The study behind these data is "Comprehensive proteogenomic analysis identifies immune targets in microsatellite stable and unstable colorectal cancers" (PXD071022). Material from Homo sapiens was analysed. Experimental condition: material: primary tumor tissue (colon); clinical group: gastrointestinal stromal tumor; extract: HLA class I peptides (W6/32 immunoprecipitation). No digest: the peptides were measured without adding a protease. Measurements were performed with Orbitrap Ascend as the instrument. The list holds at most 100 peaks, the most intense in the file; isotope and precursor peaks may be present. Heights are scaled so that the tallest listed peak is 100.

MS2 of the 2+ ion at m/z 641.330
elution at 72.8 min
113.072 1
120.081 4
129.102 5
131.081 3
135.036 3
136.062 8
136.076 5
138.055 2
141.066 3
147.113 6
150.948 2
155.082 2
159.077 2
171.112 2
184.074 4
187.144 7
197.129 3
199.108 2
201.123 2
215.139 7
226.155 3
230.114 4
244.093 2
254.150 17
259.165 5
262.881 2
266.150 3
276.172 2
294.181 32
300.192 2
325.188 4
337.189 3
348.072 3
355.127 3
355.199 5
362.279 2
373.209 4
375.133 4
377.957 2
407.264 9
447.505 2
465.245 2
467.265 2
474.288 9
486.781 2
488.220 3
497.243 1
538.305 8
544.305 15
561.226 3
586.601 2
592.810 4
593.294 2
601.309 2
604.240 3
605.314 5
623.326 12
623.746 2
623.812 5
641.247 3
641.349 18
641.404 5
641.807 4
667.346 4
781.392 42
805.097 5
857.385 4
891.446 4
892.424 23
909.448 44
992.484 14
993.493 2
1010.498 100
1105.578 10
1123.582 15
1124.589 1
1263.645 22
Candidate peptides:
  GTLTQNEMIFK [confident]
Chemical formula: C56H92N14O18S
Calculated mass: 1280.6435 Da
Measured neutral mass: 1280.645 Da
Stretches of unproven order: G1-T2
Fragment matches:
y1: 147.113
y2: 294.181
y3: 407.264
y4: 538.305
y5: 667.346
y6: 781.392
y7: 909.448
y8: 1010.498
y9: 1123.582
b2: 159.077
b4: 373.209
y1-H2O: 129.102
y2-H2O: 276.172
y7-H2O: 891.446
y7-NH3: 892.424
y8-H2O: 992.484
y8-NH3 2+: 497.243
y9-H2O: 1105.578
b2-H2O: 141.066
b3-H2O: 254.150
b4-H2O: 355.199
b8-H2O: 857.385
a2: 131.081
int TL-CO: 187.144
int TL-H2O: 197.129
int TL: 215.139
int TQ: 230.114
int NE: 244.093
int NEM: 375.133
int NEMI: 488.220
imm(F): 120.081
y8-H2O isotope: 993.493
y9 isotope: 1124.589